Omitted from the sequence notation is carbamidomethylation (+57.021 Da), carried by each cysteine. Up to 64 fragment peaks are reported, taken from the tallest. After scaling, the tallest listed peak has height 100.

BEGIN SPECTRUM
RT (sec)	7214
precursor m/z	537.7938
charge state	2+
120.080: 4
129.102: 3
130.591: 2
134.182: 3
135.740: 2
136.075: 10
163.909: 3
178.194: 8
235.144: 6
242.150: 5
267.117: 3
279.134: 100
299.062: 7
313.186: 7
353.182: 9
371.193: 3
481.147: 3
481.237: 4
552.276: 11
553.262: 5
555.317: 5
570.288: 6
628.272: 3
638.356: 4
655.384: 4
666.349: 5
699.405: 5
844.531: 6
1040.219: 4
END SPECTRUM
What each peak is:
279.13 → y2 +PY
242.15 → b2 +LQ
371.19 → b3 +E
699.41 → b6 +KLS
353.18 → b3-H2O
136.08 → Y immonium
Candidates, best first:
1. LQEKLSPPY	highly likely
Modifications: none | Chemical formula: C50H79N11O15 | Monoisotopic mass: 1073.5757 Da | Error: -2.5 ppm | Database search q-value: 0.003 | Species: Homo sapiens | Stretches of unproven order: L1-Q2, K4-S6, P8-Y9

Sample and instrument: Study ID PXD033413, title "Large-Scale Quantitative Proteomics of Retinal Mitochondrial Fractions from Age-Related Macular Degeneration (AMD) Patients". The biological source of the sample is Homo sapiens. Sample conditions: material: retinal pigment epithelium, organelle-enriched fraction; clinical group: early AMD (Minnesota Grading System stage 2). Digestion enzyme: trypsin. Measured on Orbitrap Fusion Lumos.